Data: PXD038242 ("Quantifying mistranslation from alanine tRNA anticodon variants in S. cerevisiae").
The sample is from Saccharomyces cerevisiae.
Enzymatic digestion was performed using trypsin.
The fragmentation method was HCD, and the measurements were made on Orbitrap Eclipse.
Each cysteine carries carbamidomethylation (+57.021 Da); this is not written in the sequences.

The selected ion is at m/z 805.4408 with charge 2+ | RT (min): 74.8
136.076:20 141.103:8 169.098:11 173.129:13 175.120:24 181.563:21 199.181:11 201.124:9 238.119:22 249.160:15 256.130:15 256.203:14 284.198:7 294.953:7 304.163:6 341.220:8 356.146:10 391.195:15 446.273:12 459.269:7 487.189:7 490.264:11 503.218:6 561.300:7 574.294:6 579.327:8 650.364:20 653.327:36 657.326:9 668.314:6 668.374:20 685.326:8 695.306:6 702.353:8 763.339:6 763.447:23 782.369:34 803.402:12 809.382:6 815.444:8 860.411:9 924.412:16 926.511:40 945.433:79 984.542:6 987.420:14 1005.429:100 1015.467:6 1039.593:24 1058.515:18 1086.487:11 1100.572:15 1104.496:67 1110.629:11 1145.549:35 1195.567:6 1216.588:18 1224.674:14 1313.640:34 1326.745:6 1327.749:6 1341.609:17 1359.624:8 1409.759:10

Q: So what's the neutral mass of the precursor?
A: The m/z less the proton mass (1.00728), all multiplied by 2, is 1608.867 Da.

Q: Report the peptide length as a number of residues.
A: It has 15 residues.

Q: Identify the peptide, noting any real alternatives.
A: SLGGANALYIASK(+42.01)FR
Match probability: 0.99

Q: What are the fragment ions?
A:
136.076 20 imm Y
141.103 8 ?
169.098 11 ?
173.129 13 a2
175.120 24 y1
181.563 21 ?
199.181 11 ?
201.124 9 b2
238.119 22 ?
249.160 15 ?
256.130 15 ?
256.203 14 ?
284.198 7 ?
294.953 7 ?
304.163 6 ?
341.220 8 ?
356.146 10 ?
391.195 15 ?
446.273 12 ?
459.269 7 ?
487.189 7 ?
490.264 11 ?
503.218 6 ?
561.300 7 ?
574.294 6 ?
579.327 8 y4
650.364 20 y5
653.327 36 ?
657.326 9 ?
668.314 6 ?
668.374 20 ?
685.326 8 ?
695.306 6 ?
702.353 8 ?
763.339 6 ?
763.447 23 y6
782.369 34 ?
803.402 12 ?
809.382 6 ?
815.444 8 ?
860.411 9 ?
924.412 16 ?
926.511 40 y7
945.433 79 ?
984.542 6 ?
987.420 14 ?
1005.429 100 ?
1015.467 6 ?
1039.593 24 y8
1058.515 18 ?
1086.487 11 ?
1100.572 15 b12-H2O
1104.496 67 ?
1110.629 11 y9
1145.549 35 ?
1195.567 6 ?
1216.588 18 ?
1224.674 14 y10
1313.640 34 ?
1326.745 6 ?
1327.749 6 ?
1341.609 17 ?
1359.624 8 ?
1409.759 10 y13

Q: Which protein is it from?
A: Uncharacterized membrane protein YNL320W (YNL320W, P42840), residues 157 to 171.

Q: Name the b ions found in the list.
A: b2.

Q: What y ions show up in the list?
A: y1, y4, y5, y6, y7, y8, y9, y10 and y13.